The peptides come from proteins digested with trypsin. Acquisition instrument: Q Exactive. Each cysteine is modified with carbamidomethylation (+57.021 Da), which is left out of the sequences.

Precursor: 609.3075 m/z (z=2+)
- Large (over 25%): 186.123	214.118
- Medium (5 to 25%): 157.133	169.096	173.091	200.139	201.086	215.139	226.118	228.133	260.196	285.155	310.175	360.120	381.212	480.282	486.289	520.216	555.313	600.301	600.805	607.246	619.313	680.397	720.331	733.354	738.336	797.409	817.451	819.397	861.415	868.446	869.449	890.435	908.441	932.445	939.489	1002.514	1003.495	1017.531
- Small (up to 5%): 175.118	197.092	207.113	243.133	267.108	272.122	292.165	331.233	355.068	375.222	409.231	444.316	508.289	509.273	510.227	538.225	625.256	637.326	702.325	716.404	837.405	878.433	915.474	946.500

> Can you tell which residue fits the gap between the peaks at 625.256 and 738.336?
Peak-to-peak difference 113.080; matches leucine or isoleucine (L/I), residue mass 113.084.

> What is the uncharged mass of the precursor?
By the relation M = (m/z − 1.00728) × 2, M is 1216.600 Da.

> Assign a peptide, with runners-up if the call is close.
EAAEHSLVAYK - 0.90

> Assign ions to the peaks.
y2	310.175
y3	381.212
y4	480.282
y6	680.397
y7	817.451
y7^2+	409.231
y8	946.500
y9	1017.531
y9^2+	509.273
b2	201.086
b3	272.122
b5	538.225
b6	625.256
b7	738.336
b8	837.405
b9	908.441
y2-18	292.165
b5-18	520.216
b6-18	607.246
b7-18	720.331
b8-18	819.397
b9-18	890.435
a2	173.091
a5	510.227
p-18^2+	600.301
p-17^2+	600.805

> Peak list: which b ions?
b2, b3, b5, b6, b7, b8 and b9.

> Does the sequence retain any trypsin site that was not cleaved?
No, none.

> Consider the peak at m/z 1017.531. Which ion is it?
The identity of the m/z 1017.531 peak is y9: the last 9 residues (AEHSLVAYK), charge 1+.